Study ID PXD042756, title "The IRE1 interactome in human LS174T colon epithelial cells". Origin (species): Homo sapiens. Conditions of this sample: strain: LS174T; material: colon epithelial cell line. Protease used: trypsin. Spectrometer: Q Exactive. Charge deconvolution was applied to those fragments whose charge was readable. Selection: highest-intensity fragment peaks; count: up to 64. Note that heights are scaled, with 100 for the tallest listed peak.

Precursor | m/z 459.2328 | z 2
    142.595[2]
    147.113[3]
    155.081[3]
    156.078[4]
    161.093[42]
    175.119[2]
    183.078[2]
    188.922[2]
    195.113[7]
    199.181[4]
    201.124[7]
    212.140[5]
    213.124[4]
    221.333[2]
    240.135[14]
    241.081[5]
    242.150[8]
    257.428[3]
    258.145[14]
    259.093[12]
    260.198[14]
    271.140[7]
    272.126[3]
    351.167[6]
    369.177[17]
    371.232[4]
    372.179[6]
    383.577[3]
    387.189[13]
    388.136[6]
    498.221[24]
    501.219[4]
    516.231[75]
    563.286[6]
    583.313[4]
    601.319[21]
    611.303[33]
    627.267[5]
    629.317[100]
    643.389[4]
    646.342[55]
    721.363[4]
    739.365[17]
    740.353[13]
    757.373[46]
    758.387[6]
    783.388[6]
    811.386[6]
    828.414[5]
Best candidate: KEEELQAA, 0.95 or EKEELQAA, 0.05
Theoretical neutral mass: 916.4502 Da; Mass error: +0.9 ppm; Bonds covered: 6 of 7; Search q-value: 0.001; Precursor neutral mass: 916.451 Da; Order not fixed by the main ion series: K1-E2
Ions assigned, assuming the first:
    142.595[2] ?
    147.113[3] ?
    155.081[3] ?
    156.078[4] ?
    161.093[42] y2
    175.119[2] ?
    183.078[2] ?
    188.922[2] ?
    195.113[7] ?
    199.181[4] ?
    201.124[7] ?
    212.140[5] ?
    213.124[4] ?
    221.333[2] ?
    240.135[14] b2-H2O
    241.081[5] internal-EE-H2O
    242.150[8] internal-LQ
    257.428[3] ?
    258.145[14] b2
    259.093[12] internal-EE
    260.198[14] ?
    271.140[7] y3-H2O
    272.126[3] y3-NH3
    351.167[6] ?
    369.177[17] b3-H2O
    371.232[4] ?
    372.179[6] internal-EEL
    383.577[3] ?
    387.189[13] b3
    388.136[6] internal-EEE
    498.221[24] b4-H2O
    501.219[4] internal-EEEL
    516.231[75] b4
    563.286[6] ?
    583.313[4] ?
    601.319[21] a5
    611.303[33] b5-H2O
    627.267[5] ?
    629.317[100] b5
    643.389[4] ?
    646.342[55] ?
    721.363[4] ?
    739.365[17] b6-H2O
    740.353[13] b6-NH3
    757.373[46] b6
    758.387[6] ?
    783.388[6] ?
    811.386[6] b7-NH3
    828.414[5] b7